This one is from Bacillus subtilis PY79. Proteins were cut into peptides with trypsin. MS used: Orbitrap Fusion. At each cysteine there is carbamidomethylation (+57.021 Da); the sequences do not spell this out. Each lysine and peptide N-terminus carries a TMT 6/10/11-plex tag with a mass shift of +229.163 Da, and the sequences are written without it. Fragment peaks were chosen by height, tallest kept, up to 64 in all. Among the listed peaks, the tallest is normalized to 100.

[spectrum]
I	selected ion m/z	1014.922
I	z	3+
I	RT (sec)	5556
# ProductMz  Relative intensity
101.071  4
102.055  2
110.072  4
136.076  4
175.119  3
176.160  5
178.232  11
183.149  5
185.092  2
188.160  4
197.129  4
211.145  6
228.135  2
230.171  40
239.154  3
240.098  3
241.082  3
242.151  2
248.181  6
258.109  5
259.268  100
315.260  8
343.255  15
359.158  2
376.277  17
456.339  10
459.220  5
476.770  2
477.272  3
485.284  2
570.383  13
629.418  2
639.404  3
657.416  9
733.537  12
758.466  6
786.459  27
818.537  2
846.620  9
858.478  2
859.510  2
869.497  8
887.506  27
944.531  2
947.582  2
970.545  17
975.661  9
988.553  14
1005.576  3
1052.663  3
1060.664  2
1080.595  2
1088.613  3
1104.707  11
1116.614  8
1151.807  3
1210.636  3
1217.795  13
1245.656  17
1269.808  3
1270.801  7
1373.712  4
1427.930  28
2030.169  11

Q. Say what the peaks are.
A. 376.277 (y1) | 733.537 (y2) | 846.620 (y3) | 975.661 (y4) | 1104.707 (y5) | 1217.795 (y6) | 1427.930 (y8) | 343.255 (b1) | 456.339 (b2) | 570.383 (b3) | 657.416 (b4) | 786.459 (b5) | 887.506 (b6) | 988.553 (b7) | 1116.614 (b8) | 1245.656 (b9) | 1373.712 (b10) | 639.404 (b4-18) | 869.497 (b6-18) | 970.545 (b7-18) | 315.260 (a1) | 629.418 (a4) | 758.466 (a5) | 859.510 (a6) | 1088.613 (a8) | 183.149 (internal-PI-28) | 211.145 (internal-PI) | 228.135 (internal-IN) | 240.098 (internal-QE-18) | 242.151 (internal-QL) | 258.109 (internal-QE) | 359.158 (internal-TQE) | 101.071 (imm. Q) | 102.055 (imm. E) | 230.171 (whole tag)

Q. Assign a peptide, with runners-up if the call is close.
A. {"LINSETTQEQLEPIIEEIKK": "high"}

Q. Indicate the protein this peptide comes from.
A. Heptaprenyl diphosphate synthase component 2 (hepT, P31114), residues 283 to 302.